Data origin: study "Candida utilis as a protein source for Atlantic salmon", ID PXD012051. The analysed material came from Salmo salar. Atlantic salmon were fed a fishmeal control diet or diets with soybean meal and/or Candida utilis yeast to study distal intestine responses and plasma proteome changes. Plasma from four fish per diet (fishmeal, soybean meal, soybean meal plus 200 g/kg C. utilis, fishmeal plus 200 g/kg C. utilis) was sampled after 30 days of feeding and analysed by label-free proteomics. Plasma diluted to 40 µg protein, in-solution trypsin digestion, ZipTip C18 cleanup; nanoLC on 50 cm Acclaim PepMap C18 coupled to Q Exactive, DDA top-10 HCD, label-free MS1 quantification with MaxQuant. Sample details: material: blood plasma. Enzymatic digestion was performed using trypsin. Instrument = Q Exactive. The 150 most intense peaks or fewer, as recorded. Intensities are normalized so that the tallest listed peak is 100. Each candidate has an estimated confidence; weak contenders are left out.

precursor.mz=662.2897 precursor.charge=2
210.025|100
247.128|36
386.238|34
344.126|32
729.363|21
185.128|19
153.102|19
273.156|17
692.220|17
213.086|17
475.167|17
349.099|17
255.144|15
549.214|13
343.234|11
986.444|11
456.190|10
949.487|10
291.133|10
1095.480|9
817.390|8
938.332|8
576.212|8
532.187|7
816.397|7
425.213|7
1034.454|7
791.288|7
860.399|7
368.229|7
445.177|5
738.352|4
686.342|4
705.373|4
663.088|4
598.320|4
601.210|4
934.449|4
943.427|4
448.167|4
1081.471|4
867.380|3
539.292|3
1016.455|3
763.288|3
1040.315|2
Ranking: {"[Carbamyl]-KITPDMMGC[Carbamidomethyl]VE": 0.80}
Neutral mass: 1322.565 Da
Matched peaks: y2 = 247.128; y8 = 938.332; b3 = 386.238; b5 = 598.320; b6 = 729.363; b7 = 860.399; b3-H2O = 368.229; int PDM = 344.126; int MGC[Carbamidomethyl] = 349.099; int TPDM = 445.177; int MGC[Carbamidomethyl]V = 448.167; int PDMM = 475.167; int PDMMG = 532.187; int PDMMGC[Carbamidomethyl] = 692.220